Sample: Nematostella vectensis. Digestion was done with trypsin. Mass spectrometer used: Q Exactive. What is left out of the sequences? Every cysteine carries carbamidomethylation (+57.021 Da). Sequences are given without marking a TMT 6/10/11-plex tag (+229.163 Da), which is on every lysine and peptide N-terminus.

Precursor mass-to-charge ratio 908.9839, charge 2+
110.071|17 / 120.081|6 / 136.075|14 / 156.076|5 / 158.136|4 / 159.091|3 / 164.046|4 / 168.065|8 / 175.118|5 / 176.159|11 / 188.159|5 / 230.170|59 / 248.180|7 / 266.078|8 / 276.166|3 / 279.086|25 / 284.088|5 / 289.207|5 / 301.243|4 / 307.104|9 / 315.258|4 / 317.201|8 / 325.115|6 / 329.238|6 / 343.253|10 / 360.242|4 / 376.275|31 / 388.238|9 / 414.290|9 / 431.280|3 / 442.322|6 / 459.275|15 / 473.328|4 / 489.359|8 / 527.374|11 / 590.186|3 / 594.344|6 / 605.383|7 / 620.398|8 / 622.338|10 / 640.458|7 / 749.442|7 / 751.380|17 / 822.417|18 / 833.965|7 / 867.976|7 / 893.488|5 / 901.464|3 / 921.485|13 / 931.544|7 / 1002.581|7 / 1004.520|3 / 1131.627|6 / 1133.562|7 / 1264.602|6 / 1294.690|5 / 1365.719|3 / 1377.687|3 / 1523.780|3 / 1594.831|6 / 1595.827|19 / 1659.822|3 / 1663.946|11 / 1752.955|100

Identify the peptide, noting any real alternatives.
{"SAAYEAVM(ox)EMIK": 0.99}

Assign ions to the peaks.
230.170 = whole tag | 376.275 = y1 | 822.417 = b6 | 751.380 = b5 | 459.275 = b3 | 136.075 = immonium Y | 921.485 = b7 | 622.338 = b4 | 388.238 = b2 | 620.398 = y3 | 489.359 = y2 | 317.201 = b1 | 1133.562 = b9-CH4SO | 931.544 = y6-CH4SO | 1002.581 = y7-CH4SO | 749.442 = y4 | 1131.627 = y8-CH4SO | 594.344 = a4 | 1264.602 = b10-CH4SO | 893.488 = a7 | 1294.690 = y9-CH4SO | 289.207 = a1 | 360.242 = a2 | 431.280 = a3 | 1365.719 = y10-CH4SO | 1377.687 = b11-CH4SO | 1004.520 = b8-CH4SO